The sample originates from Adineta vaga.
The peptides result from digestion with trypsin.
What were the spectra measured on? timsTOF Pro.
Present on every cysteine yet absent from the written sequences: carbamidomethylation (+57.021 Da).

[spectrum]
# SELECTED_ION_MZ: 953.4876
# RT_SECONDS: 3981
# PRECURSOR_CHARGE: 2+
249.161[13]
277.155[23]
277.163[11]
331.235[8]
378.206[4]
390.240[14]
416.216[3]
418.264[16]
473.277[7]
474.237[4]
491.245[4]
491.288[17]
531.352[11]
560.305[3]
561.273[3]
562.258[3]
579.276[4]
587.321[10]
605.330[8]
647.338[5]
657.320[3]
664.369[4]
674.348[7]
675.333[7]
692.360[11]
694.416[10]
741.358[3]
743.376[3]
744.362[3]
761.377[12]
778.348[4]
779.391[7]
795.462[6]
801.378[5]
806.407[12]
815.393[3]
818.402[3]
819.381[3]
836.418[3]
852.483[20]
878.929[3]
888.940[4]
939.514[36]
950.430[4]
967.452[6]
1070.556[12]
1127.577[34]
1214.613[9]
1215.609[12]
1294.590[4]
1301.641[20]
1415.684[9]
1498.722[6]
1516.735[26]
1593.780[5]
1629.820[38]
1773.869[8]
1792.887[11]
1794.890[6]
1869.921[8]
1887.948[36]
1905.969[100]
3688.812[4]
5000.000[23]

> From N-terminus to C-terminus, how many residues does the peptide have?
A total of 18 residues.

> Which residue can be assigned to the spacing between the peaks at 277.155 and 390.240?
Spacing 113.085 -> leucine or isoleucine (L/I), residue mass 113.084.

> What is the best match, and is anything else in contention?
IYLTNSSGMSGTYLSLAK
Est. probability: 99%
Next best: none found

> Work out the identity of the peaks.
331.24 -> y3, 418.26 -> y4, 531.35 -> y5, 694.42 -> y6, 795.46 -> y7, 852.48 -> y8, 939.51 -> y9, 1070.56 -> y10, 1127.58 -> y11, 1214.61 -> y12, 1301.64 -> y13, 1415.68 -> y14, 1516.74 -> y15, 1629.82 -> y16, 1792.89 -> y17, 277.16 -> b2, 390.24 -> b3, 491.29 -> b4, 605.33 -> b5, 692.36 -> b6, 779.39 -> b7, 836.42 -> b8, 967.45 -> b9, 1498.72 -> y15-18, 806.41 -> y16-18(2+), 473.28 -> b4-18, 587.32 -> b5-18, 674.35 -> b6-18, 675.33 -> b6-17, 761.38 -> b7-18, 818.40 -> b8-18, 819.38 -> b8-17, 950.43 -> b9-17, 249.16 -> a2, 664.37 -> a6, 1905.97 -> precursor, 378.21 -> internal YLT, 416.22 -> internal LTNS, 1215.61 -> y12 13C

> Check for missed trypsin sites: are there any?
No missed sites.

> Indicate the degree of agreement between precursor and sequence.
Using the theoretical m/z of 953.4850, one obtains an error of +2.8 ppm.